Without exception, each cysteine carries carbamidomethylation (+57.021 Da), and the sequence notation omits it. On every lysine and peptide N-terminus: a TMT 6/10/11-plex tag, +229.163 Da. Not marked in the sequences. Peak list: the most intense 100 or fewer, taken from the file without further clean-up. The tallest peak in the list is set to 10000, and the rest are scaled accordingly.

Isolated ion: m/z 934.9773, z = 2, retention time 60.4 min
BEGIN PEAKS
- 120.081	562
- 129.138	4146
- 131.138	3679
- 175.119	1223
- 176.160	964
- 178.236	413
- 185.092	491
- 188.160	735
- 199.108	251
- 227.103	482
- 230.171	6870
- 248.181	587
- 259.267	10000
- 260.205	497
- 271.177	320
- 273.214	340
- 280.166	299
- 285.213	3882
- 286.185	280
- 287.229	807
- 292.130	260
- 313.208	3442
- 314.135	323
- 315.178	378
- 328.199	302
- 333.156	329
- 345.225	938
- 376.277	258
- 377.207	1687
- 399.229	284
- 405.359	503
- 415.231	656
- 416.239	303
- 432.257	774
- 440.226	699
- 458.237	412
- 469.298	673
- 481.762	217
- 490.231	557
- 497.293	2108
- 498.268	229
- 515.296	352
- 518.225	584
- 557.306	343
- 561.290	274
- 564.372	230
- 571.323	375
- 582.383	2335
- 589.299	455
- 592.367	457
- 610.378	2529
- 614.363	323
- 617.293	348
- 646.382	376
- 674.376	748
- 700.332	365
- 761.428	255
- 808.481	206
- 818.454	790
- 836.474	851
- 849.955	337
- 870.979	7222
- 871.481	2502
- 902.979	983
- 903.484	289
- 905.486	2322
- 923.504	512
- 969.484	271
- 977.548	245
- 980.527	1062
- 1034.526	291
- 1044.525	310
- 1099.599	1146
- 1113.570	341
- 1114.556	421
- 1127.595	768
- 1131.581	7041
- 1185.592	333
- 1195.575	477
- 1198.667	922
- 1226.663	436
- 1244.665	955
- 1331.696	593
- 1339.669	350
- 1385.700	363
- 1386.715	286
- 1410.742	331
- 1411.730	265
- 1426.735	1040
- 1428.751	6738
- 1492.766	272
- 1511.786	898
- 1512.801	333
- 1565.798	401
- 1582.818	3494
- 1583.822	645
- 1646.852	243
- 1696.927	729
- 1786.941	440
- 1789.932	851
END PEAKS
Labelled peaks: 175.119 = y1 +R | 345.225 = y3 +GI | 432.257 = y4 +S | 969.484 = y9 | 1195.575 = y11 +PE | 377.207 = b1 +M[Oxidation] | 561.290 = b3 +PS | 674.376 = b4 +L | 1044.525 = b8 | 271.177 = y2-NH3 | 328.199 = y3-NH3 | 415.231 = y4-NH3 | 515.296 = y5-CH4SO | 614.363 = y6-CH4SO | 761.428 = y7-CH4SO | 818.454 = y8-CH4SO | 905.486 = y9-CH4SO | 1034.526 = y10-CH4SO | 1131.581 = y11-CH4SO | 1244.665 = y12-CH4SO | 1331.696 = y13-CH4SO | 1428.751 = y14-CH4SO | 497.293 = b3-CH4SO | 610.378 = b4-CH4SO | 836.474 = b6-CH4SO | 923.504 = b7-CH4SO | 980.527 = b8-CH4SO | 1127.595 = b9-CH4SO | 1226.663 = b10-CH4SO | 646.382 = a4 | 902.979 = parent-CH4SO++ | 120.081 = imm F | 230.171 = tag ion | 129.138 = reporter ion | 131.138 = reporter ion | 416.239 = y4-NH3 isotope | 903.484 = parent-CH4SO++ isotope
Assignment: M[Oxidation]PSLPESGFVM[Oxidation]SGIR (good)
Elemental formula: C78[13C]4H134N19[15N]O25S2
Monoisotopic mass: 1867.9375 Da
Error: +1.4 ppm
Share of listed intensity explained: 48%
Cleavages seen: 8 of 14
Source protein: Fatty-acid peroxygenase (cypC, O31440)
Protein positions: 400-414
Observed mass: 1867.940 Da
Stretches of unproven order: P2-S3, P5-E6, S7-G8, F9-M11, G13-I14

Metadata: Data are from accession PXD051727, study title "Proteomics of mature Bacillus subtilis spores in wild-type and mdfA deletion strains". The sample was obtained from Bacillus subtilis PY79. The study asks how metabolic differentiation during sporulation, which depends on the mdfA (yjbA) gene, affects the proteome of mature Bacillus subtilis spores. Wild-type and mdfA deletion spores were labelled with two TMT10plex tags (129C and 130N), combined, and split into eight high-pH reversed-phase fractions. Sample conditions: strain: PY79; material: mature spores; extract: high pH reversed-phase peptide fraction; fraction: 5. Digestion enzyme: trypsin. Spectra were acquired on Orbitrap Fusion.